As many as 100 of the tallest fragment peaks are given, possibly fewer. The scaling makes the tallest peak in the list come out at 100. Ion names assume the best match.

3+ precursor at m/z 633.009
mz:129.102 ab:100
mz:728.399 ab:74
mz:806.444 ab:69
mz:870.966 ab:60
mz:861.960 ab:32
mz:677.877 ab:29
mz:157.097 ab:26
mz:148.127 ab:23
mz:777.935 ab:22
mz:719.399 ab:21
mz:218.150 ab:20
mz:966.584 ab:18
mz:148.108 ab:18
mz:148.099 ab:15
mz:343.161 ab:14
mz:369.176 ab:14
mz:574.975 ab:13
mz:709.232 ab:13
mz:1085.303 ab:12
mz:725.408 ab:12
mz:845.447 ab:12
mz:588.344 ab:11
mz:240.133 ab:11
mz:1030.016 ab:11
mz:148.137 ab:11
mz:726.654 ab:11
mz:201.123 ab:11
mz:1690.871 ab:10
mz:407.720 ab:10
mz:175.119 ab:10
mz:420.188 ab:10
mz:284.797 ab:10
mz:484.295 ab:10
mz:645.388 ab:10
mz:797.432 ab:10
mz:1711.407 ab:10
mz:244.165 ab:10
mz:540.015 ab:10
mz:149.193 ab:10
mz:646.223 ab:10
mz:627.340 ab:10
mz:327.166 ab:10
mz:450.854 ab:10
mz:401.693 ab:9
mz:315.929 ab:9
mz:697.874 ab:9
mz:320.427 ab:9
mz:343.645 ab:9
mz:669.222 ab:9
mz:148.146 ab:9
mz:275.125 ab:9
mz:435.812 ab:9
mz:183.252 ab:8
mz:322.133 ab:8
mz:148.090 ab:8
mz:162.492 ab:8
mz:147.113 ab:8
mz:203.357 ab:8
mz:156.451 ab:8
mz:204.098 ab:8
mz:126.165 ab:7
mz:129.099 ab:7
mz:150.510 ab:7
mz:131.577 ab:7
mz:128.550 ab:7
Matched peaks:
129.102: a2
147.113: y1
157.097: b2
201.123: y2-NH3
218.150: y2
343.161: b4
588.344: y5
677.877: y12 2+
719.399: y13-H2O 2+
725.408: y6
728.399: y13 2+
777.935: y14 2+
797.432: y15-H2O 2+
806.444: y15 2+
861.960: y16-H2O 2+
870.966: y16 2+
966.584: y8
What it could be: {"GVEGVTSVSDKLHVRDAK": "99%"}
Modified residues: none
Calculated monoisotopic mass: 1896.0065 Da
Matched intensity: 53%
Organism: Escherichia coli
Order not fixed by the main ion series: G1-V2, S7-D10, K11-L12, V14-D16

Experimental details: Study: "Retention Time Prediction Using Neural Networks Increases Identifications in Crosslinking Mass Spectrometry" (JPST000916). The origin of the sample is Escherichia coli. Sample conditions: material: Fanconi anaemia monoubiquitin ligase complex; extract: SCX fractionation; fraction: SCX 25 to 28. The enzyme used for digestion was trypsin. The instrument in this experiment was Q Exactive.